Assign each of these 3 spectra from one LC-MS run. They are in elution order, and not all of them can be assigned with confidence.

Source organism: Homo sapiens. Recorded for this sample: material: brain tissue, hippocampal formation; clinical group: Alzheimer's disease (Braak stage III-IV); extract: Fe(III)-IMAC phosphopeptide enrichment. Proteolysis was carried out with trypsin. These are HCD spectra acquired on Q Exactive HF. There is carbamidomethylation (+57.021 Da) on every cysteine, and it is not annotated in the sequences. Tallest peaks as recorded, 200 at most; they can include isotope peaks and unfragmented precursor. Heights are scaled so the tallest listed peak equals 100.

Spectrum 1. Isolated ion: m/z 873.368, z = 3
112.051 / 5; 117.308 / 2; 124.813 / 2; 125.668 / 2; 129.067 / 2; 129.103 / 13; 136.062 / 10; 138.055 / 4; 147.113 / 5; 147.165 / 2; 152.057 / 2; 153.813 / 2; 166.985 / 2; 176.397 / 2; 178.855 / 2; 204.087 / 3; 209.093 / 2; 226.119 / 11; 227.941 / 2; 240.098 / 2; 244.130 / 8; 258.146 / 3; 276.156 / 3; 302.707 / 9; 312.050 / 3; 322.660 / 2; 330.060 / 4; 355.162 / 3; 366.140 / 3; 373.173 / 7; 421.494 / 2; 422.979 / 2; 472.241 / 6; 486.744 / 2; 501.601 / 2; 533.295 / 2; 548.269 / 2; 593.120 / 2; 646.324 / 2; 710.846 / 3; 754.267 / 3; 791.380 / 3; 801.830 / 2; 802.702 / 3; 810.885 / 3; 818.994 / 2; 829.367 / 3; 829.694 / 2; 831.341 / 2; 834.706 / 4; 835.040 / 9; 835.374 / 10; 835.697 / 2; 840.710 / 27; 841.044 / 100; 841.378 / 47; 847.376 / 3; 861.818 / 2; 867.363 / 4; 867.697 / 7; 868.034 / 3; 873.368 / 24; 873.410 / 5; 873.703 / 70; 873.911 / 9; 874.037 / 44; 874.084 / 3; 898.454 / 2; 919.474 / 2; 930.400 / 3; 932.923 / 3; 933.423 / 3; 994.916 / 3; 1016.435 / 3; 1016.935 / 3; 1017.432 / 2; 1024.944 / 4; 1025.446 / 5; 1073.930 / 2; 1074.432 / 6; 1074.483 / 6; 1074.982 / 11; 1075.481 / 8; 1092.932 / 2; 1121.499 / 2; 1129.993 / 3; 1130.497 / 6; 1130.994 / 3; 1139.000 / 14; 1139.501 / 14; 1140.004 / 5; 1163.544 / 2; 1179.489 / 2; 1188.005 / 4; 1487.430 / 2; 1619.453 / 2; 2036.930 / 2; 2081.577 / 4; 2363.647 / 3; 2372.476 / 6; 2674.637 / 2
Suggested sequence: not identified

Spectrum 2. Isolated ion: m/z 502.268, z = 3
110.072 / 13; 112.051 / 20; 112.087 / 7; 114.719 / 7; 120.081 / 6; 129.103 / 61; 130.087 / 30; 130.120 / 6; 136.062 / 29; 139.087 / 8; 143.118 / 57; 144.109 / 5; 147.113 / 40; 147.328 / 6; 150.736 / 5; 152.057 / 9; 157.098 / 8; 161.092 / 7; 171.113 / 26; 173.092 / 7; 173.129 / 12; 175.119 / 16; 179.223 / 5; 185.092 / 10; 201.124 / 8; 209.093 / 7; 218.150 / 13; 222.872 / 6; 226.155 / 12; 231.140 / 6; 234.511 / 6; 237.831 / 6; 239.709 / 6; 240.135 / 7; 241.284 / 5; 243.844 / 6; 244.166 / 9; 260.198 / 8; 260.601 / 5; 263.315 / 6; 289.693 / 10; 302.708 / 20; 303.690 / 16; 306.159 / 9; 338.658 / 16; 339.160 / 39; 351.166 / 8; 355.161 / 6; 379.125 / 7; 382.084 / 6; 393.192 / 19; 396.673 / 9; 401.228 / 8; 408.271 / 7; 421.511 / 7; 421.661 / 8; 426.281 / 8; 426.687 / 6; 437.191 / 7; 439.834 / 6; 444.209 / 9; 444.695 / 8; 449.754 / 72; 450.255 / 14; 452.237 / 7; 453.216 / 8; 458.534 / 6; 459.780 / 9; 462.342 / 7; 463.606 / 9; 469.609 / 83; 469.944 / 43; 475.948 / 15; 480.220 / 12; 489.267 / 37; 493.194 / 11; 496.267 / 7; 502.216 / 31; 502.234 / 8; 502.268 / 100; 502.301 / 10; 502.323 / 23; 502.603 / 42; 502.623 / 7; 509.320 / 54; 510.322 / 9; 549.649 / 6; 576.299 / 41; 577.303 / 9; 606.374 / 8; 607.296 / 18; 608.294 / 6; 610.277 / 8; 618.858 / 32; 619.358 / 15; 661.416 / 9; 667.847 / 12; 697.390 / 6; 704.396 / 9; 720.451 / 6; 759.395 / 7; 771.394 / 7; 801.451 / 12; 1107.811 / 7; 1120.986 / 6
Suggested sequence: none found

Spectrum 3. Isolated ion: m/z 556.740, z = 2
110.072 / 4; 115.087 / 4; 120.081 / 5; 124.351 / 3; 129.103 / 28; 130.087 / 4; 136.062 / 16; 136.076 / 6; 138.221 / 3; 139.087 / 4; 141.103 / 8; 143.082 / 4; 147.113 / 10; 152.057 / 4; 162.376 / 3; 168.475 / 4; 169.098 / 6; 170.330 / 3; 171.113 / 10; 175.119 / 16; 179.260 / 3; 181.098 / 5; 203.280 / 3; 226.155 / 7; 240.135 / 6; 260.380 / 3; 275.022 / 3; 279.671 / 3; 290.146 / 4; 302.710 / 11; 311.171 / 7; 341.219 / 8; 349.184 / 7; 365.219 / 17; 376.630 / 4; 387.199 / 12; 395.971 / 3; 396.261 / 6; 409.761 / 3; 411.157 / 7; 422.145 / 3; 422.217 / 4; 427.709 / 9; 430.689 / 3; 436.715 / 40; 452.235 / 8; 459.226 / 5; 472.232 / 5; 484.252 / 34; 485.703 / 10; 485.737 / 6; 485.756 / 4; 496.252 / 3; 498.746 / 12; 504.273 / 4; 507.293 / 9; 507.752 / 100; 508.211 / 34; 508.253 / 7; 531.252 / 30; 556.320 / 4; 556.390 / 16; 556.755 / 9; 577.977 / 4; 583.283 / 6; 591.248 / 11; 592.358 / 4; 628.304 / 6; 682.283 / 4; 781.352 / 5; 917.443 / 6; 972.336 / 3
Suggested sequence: not identified